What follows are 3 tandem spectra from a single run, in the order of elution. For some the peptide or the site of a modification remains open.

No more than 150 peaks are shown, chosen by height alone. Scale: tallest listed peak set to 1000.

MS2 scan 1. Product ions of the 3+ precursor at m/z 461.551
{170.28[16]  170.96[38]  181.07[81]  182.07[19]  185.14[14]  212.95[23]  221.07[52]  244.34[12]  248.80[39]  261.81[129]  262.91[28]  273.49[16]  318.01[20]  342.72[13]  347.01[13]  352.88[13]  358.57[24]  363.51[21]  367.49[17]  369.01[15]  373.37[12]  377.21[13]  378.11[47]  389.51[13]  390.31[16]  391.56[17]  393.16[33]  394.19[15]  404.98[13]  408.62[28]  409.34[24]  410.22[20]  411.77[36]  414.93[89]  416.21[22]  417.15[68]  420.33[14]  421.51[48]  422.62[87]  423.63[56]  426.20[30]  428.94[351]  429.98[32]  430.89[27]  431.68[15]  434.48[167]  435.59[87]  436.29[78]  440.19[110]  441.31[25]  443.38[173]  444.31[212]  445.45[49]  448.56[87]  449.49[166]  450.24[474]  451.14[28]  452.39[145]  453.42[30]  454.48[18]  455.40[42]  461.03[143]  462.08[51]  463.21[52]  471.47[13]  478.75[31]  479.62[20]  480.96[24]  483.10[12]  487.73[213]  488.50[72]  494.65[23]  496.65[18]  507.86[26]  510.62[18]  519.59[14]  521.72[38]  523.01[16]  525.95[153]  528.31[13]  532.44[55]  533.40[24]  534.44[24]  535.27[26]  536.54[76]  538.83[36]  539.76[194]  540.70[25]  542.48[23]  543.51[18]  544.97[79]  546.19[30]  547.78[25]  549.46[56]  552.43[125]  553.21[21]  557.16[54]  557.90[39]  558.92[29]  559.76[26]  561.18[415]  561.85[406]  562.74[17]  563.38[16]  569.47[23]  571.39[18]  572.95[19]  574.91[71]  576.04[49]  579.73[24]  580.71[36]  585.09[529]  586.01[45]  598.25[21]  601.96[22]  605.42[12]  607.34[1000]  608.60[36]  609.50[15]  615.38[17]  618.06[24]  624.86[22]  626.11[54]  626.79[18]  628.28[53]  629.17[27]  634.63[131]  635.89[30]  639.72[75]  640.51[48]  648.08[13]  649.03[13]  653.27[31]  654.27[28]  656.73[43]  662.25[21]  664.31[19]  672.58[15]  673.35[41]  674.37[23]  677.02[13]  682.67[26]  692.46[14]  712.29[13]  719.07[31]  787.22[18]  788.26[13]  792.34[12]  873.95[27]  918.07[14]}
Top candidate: NM[+15.9949]FGYTGTYKGK
Confidence in the match: medium, 70%
Observed mass: 1381.631 Da
Ion assignments: 450.24 [y8-H2O++] | 487.73 [y9++] | 552.43 [y10-H2O++] | 561.18 [y10++] | 634.63 [y11++] | 653.27 [y6]

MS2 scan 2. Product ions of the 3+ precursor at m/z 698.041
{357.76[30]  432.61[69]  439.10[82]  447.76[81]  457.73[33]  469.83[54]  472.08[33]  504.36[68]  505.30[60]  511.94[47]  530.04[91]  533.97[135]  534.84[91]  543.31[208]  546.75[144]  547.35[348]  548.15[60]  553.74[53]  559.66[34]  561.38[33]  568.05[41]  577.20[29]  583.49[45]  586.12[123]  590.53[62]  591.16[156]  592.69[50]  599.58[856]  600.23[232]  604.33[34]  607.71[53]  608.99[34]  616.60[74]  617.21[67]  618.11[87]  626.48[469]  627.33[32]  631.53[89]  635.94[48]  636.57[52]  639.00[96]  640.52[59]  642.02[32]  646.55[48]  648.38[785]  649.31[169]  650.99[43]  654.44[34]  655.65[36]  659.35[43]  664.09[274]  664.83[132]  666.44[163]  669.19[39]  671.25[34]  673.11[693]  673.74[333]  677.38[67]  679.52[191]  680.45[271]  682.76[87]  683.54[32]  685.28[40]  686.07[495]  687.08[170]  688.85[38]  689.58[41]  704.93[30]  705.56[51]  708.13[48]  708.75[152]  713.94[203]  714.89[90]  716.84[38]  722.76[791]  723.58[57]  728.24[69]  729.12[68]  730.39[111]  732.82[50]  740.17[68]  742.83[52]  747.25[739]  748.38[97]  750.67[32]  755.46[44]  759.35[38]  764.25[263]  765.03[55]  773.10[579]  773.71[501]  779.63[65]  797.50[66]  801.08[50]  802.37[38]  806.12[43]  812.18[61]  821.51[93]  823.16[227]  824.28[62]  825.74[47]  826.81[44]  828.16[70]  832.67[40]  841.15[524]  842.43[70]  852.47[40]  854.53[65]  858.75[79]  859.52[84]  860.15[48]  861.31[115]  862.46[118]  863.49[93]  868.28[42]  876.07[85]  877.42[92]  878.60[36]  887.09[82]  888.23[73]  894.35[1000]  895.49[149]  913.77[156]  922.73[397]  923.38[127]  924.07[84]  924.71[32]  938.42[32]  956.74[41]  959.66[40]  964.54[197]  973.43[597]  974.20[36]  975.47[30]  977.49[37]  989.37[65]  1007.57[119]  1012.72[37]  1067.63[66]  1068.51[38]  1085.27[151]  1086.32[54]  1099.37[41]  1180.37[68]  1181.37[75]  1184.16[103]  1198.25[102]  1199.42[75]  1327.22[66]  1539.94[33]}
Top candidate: ELQDKNIPFLFVTNNATK
Confidence in the match: high, 99%
Chemical formula: C95H150N24O29; Bonds covered: 11 of 17; Protein: 4-nitrophenyl phosphatase (C8U37_112111, A0A2T5IJ70); Observed mass: 2091.101 Da
Ion assignments: 447.76 [y8++] | 543.31 [b9++] | 547.35 [y5] | 599.58 [b10++] | 626.48 [y11++] | 648.38 [y6] | 649.31 [y6 isotope] | 673.11 [b11++] | 682.76 [y12++] | 713.94 [b12-H2O++] | 722.76 [b12++] | 728.24 [b6] | 747.25 [y7] | 748.38 [y7 isotope] | 773.10 [b13++] | 821.51 [b14-H2O++] | 841.15 [b7] | 861.31 [y15++] | 877.42 [y8-NH3] | 878.60 [y8-NH3 isotope] | 894.35 [y8] | 895.49 [y8 isotope] | 922.73 [b16++] | 938.42 [b8] | 964.54 [b17-H2O++] | 973.43 [b17++] | 1007.57 [y9] | 1085.27 [b9] | 1086.32 [b9 isotope]

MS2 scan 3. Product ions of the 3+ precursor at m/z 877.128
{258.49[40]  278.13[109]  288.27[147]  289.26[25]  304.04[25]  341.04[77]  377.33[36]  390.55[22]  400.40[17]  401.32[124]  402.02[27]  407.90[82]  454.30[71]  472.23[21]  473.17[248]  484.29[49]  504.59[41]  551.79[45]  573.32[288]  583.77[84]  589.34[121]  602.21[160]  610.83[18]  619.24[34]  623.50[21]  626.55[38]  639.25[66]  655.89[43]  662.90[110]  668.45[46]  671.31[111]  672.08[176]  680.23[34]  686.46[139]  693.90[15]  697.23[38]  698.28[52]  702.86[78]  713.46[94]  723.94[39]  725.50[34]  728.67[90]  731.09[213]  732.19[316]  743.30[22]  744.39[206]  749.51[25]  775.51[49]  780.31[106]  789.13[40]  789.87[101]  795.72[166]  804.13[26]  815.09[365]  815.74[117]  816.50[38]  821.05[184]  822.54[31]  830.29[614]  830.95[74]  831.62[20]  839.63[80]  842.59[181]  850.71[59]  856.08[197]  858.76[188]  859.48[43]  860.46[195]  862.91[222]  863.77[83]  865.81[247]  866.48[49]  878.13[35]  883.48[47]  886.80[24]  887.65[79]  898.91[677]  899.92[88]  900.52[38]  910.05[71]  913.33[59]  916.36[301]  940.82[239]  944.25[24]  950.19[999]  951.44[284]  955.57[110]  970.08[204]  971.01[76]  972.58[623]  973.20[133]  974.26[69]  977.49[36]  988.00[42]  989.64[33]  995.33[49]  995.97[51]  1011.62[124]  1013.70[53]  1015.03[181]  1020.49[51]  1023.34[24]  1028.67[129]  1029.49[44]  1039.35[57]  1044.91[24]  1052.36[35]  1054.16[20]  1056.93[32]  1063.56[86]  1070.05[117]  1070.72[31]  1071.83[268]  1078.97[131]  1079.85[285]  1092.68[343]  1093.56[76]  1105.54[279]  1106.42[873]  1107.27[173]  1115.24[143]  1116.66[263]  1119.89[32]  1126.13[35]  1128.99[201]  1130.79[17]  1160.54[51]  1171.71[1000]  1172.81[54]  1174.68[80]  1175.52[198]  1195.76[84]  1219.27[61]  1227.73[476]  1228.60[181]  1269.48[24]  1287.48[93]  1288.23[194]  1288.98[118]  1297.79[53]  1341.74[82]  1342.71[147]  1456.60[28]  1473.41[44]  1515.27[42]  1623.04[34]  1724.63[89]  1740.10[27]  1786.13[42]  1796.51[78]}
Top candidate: ILFLDEPAAGM[+15.9949]NPQETAELTALIR
Confidence in the match: high, 99%
Chemical formula: C116H189N29O38S; Bonds covered: 14 of 23; Protein: Amino acid/amide ABC transporter ATP-binding protein 1 (HAAT family) (C8U37_106106, A0A2T5IMC4); Observed mass: 2628.362 Da
Ion assignments: 472.23 [y4] | 573.32 [y5] | 602.21 [b5] | 671.31 [y12++] | 728.67 [y13++] | 731.09 [b6] | 815.09 [y7] | 830.29 [y15++] | 865.81 [y16++] | 898.91 [b17-H2O++] | 940.82 [y18-H2O++] | 950.19 [y18++] | 970.08 [b9] | 971.01 [b9 isotope] | 972.58 [b18++] | 1028.67 [b19++] | 1071.83 [y20++] | 1079.85 [b20++] | 1106.42 [b21-H2O++ or b21-NH3++] | 1115.24 [b21++] | 1171.71 [b22++] | 1227.73 [b23++] | 1288.23 [b12]

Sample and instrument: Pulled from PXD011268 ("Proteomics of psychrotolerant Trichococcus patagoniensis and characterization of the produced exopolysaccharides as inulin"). The sample was sourced from Trichococcus patagoniensis. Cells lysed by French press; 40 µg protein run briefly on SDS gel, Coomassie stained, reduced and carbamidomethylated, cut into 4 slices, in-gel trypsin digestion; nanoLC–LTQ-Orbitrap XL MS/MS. Conditions of this sample: strain: DSM 18806T; material: cells; treatment: growth at 30 °C; extract: French press lysate, in-gel tryptic digest; fraction: gel slice c. The digestion used trypsin. Precursors were fragmented using CID. Fragments were measured at unit resolution, so match them within 0.5 m/z.